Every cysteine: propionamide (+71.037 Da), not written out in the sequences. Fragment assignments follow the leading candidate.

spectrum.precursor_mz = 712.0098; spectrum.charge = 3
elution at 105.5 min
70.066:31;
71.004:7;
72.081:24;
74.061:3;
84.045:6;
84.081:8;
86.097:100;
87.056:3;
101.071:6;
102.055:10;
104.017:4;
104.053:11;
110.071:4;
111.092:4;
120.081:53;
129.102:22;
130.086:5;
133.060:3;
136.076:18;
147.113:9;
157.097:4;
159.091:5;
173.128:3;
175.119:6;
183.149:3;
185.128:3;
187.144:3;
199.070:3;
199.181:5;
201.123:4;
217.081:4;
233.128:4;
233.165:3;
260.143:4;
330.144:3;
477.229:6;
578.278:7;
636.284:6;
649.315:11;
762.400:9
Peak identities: 70.066 [immonium P], 74.061 [y1 2+], 84.045 [immonium E-H2O], 84.081 [immonium K-NH3], 86.097 [immonium L/I], 87.056 [immonium N], 102.055 [immonium E], 120.081 [immonium F], 129.102 [y1-H2O], 130.086 [y1-NH3], 136.076 [immonium Y], 147.113 [y1], 173.128 [int(LS-CO)], 185.128 [int(LA)], 199.070 [int(SE-H2O)], 201.123 [int(LS)], 217.081 [int(SE)], 260.143 [a2], 477.229 [y5], 578.278 [y6], 636.284 [b5], 649.315 [y7], 762.400 [y8]
Potential peptides:
1) CLSFNPYSEFILATGSADK | very likely
Elemental formula: C96H144N22O31S
Precursor mass error: -0.6 ppm
Matched intensity: 77%
Specificity: one end was not made by the enzyme

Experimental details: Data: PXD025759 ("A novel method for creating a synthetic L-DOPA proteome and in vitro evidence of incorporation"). Material from Homo sapiens was analysed. Sample details: strain: SH-SY5Y; material: cell lysate tryptic digest (pooled, untreated cells); treatment: none (unconverted control digest); dose: none. Digested with trypsin. Data were collected on Q Exactive.